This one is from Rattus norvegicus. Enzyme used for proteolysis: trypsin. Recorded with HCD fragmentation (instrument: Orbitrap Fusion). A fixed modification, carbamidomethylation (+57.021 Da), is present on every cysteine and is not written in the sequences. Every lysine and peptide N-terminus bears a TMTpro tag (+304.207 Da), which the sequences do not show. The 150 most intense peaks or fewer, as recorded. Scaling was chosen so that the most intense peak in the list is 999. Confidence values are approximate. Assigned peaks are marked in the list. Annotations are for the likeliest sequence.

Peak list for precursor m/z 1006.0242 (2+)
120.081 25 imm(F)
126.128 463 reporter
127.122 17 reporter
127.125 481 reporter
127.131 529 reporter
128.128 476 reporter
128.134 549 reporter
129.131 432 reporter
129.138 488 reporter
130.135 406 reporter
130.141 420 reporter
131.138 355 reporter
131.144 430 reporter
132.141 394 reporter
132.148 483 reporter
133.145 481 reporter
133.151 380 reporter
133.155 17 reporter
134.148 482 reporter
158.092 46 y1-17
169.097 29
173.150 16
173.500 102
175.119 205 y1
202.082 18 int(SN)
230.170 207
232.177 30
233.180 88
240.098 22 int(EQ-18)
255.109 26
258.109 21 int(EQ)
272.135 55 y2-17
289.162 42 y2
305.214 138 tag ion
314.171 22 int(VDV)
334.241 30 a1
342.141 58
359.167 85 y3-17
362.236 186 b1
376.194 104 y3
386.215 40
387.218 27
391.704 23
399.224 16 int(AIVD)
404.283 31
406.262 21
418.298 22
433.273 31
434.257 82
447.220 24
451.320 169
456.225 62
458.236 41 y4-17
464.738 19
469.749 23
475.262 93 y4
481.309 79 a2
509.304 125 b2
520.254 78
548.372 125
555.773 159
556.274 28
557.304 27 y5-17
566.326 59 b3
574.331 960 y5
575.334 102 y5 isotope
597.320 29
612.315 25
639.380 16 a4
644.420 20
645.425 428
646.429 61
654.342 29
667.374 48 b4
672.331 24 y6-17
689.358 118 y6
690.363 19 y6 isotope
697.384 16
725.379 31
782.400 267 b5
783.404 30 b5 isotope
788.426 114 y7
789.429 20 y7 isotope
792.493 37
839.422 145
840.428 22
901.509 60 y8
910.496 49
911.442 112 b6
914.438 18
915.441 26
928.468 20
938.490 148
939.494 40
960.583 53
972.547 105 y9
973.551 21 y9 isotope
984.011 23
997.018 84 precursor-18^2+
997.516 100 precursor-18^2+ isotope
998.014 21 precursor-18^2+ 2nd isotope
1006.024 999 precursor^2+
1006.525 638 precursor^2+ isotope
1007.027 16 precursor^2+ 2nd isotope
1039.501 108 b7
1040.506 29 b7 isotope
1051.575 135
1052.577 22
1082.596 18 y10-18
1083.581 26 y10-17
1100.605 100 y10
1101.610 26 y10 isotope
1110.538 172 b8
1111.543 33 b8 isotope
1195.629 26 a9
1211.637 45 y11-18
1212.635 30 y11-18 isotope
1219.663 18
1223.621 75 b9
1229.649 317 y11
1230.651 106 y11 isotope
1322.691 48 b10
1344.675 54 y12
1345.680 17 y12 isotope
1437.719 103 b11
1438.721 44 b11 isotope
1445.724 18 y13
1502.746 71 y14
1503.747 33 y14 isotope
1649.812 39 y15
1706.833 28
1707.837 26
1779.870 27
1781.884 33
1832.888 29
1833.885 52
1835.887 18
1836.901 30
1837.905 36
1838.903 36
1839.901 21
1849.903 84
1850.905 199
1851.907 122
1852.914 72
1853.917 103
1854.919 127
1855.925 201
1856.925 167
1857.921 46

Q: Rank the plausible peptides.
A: GFGTDEQAIVDVVSNR (prob. 0.99)
Probably co-isolated: EYGANVLPAFPPK [z=2] - y1 at 451.320, y2 at 548.372, b2 at 597.320, y3 at 645.425, b3 at 654.342, b4 at 725.379, y4 at 792.493, b5 at 839.422, b6 at 938.490, y6 at 960.583, b7 at 1051.575, b9 at 1219.663